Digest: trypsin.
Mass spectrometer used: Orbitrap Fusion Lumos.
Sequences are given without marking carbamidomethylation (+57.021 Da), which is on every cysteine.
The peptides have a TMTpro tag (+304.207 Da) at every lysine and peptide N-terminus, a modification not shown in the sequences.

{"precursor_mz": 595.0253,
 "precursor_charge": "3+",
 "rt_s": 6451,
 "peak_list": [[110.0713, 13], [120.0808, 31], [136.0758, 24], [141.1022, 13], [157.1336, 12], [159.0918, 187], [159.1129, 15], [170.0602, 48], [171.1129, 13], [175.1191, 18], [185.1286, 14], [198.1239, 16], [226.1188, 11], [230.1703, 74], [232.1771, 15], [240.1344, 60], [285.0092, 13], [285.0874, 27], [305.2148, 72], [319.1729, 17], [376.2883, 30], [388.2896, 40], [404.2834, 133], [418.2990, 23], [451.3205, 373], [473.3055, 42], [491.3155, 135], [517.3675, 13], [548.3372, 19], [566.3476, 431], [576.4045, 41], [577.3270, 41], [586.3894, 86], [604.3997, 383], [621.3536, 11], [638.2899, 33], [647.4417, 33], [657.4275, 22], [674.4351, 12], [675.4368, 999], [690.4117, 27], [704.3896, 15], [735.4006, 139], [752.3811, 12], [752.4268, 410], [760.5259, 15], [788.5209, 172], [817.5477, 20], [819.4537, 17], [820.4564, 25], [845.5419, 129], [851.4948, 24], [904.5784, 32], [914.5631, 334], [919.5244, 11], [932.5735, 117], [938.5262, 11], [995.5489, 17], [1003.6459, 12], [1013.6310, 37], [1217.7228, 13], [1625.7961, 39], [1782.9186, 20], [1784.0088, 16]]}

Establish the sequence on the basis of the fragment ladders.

Charge 3+ and m/z 595.0253 put the neutral mass of the precursor at 1782.054 Da.

The y ions, taken from the C-terminus, build up from water plus a proton (19.018):
y1 451.3205: +432.3027 = K(+304.21)
y2 566.3476: +115.0271 = D
y3 752.4268: +186.0792 = W
y4 851.4948: +99.0680 = V
y5 938.5262: +87.0314 = S
y6 995.5489: +57.0227 = G
Final y -> MH+: 787.51 = residues left unassigned

b series, read from the N-terminus, beginning at a proton (1.007):
b1 404.2834: +403.2761 = V with the terminal +304.21
b2 491.3155: +87.0321 = S
b3 604.3997: +113.0842 = L/I
b4 675.4368: +71.0371 = A
b5 788.5209: +113.0841 = L/I
b6 845.5419: +57.0210 = G
b7 932.5735: +87.0316 = S
b9 1217.7228: +285.1493 = a gap that may be E + R, or V + W (this step gives no order)
The gap from the last b ion to the whole peptide (MH+, less water) is 547.33, which corresponds to a gap that may be D + K(+304.21) (this step gives no order)

The matching peptide is VSLALGSVWDK; 1782.054 Da is its calculated mass. Note that the steps do not separate L from I.

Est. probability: 0.99
Peaks accounted for: 157.1336 = int LA-CO, 159.0918 = imm(W), 171.1129 = int LG, 185.1286 = int LA, 305.2148 = cleaved tag, 376.2883 = a1, 404.2834 = b1, 451.3205 = y1, 473.3055 = b2-H2O, 491.3155 = b2, 548.3372 = y2-H2O, 566.3476 = y2, 576.4045 = a3, 586.3894 = b3-H2O, 604.3997 = b3, 647.4417 = a4, 657.4275 = b4-H2O, 675.4368 = b4, 735.4006 = y3-NH3, 752.4268 = y3, 760.5259 = a5, 788.5209 = b5, 817.5477 = a6, 845.5419 = b6, 851.4948 = y4, 904.5784 = a7, 914.5631 = b7-H2O, 932.5735 = b7, 938.5262 = y5, 995.5489 = y6, 1013.6310 = b8-H2O, 1217.7228 = b9